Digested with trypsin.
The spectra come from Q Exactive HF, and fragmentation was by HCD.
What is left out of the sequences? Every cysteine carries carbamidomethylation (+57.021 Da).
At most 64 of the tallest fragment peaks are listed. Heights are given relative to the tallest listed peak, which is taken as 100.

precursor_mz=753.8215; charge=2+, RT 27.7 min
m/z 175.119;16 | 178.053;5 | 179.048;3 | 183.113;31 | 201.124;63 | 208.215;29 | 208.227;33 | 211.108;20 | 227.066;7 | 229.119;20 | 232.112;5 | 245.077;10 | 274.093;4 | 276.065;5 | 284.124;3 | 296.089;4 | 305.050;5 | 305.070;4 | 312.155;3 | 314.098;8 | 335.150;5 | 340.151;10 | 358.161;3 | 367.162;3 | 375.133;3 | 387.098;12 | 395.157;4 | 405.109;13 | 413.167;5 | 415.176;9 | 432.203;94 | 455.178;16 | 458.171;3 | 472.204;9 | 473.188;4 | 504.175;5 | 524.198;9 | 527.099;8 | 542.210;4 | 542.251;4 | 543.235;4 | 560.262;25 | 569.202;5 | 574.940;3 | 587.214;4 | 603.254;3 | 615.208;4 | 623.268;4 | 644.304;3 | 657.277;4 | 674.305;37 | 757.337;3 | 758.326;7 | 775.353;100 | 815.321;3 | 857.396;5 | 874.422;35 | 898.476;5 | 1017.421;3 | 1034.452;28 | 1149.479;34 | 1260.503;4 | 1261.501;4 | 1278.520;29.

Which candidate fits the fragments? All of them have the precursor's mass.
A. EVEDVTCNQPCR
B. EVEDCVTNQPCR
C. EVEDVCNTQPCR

B, which is EVEDCVTNQPCR. The matched b and y ions number 11 for A, 13 for B and 11 for C.

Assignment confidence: 0.99
Marked peaks: 175.119 is y1, 201.124 is a2, 211.108 is b2-H2O, 227.066 is int. ED-H2O, 229.119 is b2, 245.077 is int. ED, 276.065 is int. DC, 335.150 is y2, 340.151 is b3-H2O, 358.161 is b3, 375.133 is int. DCV, 387.098 is int. EDC-H2O, 405.109 is int. EDC, 415.176 is y3-NH3, 432.203 is y3, 455.178 is b4-H2O, 473.188 is b4, 504.175 is int. VEDC, 542.251 is y4-H2O, 543.235 is y4-NH3, 560.262 is y4, 615.208 is b5-H2O, 657.277 is y5-NH3, 674.305 is y5, 757.337 is y6-H2O, 758.326 is y6-NH3, 775.353 is y6, 815.321 is b7-H2O, 857.396 is y7-NH3, 874.422 is y7, 1017.421 is y8-NH3, 1034.452 is y8, 1149.479 is y9, 1260.503 is y10-H2O, 1261.501 is y10-NH3, 1278.520 is y10